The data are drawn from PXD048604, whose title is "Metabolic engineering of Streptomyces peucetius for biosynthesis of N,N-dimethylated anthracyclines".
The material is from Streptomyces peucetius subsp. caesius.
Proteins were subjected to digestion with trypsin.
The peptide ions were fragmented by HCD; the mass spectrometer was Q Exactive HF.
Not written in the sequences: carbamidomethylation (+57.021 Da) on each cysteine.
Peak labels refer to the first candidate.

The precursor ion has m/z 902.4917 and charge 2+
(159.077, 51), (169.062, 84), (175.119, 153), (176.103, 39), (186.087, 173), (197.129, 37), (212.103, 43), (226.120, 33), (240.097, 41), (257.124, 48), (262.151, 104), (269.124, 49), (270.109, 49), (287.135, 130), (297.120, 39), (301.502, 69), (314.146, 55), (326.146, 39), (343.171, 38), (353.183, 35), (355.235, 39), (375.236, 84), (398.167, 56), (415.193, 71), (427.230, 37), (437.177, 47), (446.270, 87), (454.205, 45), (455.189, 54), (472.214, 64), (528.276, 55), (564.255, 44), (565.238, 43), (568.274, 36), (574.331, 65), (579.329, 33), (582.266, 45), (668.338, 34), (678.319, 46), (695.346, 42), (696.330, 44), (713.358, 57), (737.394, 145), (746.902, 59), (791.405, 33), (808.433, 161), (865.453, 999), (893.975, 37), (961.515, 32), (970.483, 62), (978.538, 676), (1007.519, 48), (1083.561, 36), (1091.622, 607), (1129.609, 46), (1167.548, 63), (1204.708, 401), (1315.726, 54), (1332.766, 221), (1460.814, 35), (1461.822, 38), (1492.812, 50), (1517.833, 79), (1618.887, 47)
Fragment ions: y(1) +R (175.119); y(2) +S (262.151); y(3) +L (375.236); y(4) +A (446.270); y(5) +Q (574.331); y(6) +Y (737.394); y(7) +A (808.433); y(8) +G (865.453); y(9) +L (978.538); y(10) +L (1091.622); y(11) +L (1204.708); y(12) +Q (1332.766); y(13) +Q (1460.814); y(14) +G (1517.833); y(15) +T (1618.887); b(2) +GQ (186.087); b(3) +T (287.135); b(5) +GQ (472.214); b(7) +QL (713.358); y(7)-17 (791.405); y(9)-17 (961.515); y(12)-17 (1315.726); b(2)-17 (169.062); b(3)-18 (269.124); b(3)-17 (270.109); b(4)-18 (326.146); b(5)-18 (454.205); b(5)-17 (455.189); b(6)-18 (582.266); b(7)-18 (695.346); b(7)-17 (696.330); p-17(2+) (893.975); internal TG (159.077); internal QQ (257.124); internal GQQ (314.146); internal QLL (355.235); internal QTGQ (415.193); internal GQQL (427.230); y(13) M+1 (1461.822)
Ranked matches: {"GQTGQQLLLGAYQALSR": "almost certain, 99%"}
Calculated monoisotopic mass: 1802.9639 Da
Intensity explained: 82%
Backbone bonds with an ion: 15 of 16
Source protein: Fumarate reductase/succinate dehydrogenase flavoprotein subunit (OGH68_33750, A0ABY6IG16)
Order taken from the database: G1-Q2